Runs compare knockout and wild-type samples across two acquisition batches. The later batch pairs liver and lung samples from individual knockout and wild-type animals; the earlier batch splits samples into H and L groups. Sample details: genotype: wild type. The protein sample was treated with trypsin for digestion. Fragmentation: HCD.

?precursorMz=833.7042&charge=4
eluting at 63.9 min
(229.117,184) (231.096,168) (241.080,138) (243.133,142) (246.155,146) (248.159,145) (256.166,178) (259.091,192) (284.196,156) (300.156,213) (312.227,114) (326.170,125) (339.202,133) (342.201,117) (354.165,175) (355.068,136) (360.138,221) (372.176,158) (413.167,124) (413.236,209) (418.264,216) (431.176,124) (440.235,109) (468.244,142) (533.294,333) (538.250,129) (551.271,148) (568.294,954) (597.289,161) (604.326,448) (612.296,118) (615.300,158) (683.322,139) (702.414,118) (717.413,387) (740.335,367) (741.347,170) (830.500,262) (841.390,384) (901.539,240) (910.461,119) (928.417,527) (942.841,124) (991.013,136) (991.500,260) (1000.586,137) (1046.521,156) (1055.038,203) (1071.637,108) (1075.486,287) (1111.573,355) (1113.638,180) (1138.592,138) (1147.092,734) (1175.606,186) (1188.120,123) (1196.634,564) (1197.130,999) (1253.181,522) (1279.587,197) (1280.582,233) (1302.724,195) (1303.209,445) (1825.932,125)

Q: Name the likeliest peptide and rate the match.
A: LAATEEIVIVAIQYRLGVLGFFSTGDQH(cam)AR
Certainty: probable, 90%

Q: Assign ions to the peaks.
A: 246.155 is y2 +AR; 440.235 is y3 +H(cam); 568.294 is y4 +Q; 683.322 is y5 +D; 740.335 is y6 +G; 841.390 is y7 +T; 928.417 is y8 +S; 1075.486 is y9 +F; 538.250 is y9++; 1279.587 is y11 +GF; 991.013 is y17++; 1055.038 is y18++ +Q; 1111.573 is y19++ +I; 1147.092 is y20++ +A; 1196.634 is y21++ +V; 1253.181 is y22++ +I; 1302.724 is y23++ +V; 256.166 is b3 +LAA; 615.300 is b6 +TEE; 551.271 is y4-NH3; 1046.521 is y18-NH3++; 1138.592 is y20-NH3++; 1188.120 is y21-NH3++; 339.202 is b4-H2O; 468.244 is b5-H2O; 597.289 is b6-H2O; 231.096 is int(TE); 241.080 is int(EE-H2O); 243.133 is int(EI); 259.091 is int(EE); 284.196 is int(IVA); 312.227 is int(VIV); 342.201 is int(EIV); 354.165 is int(EEI-H2O); 360.138 is int(TEE); 372.176 is int(EEI); 431.176 is int(ATEE); 1197.130 is y21++ isotope; 1280.582 is y11 isotope

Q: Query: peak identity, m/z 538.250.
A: The peak at m/z 538.250 is the ion y9++, which here means the last 9 residues (FSTGDQHAR), charge 2+.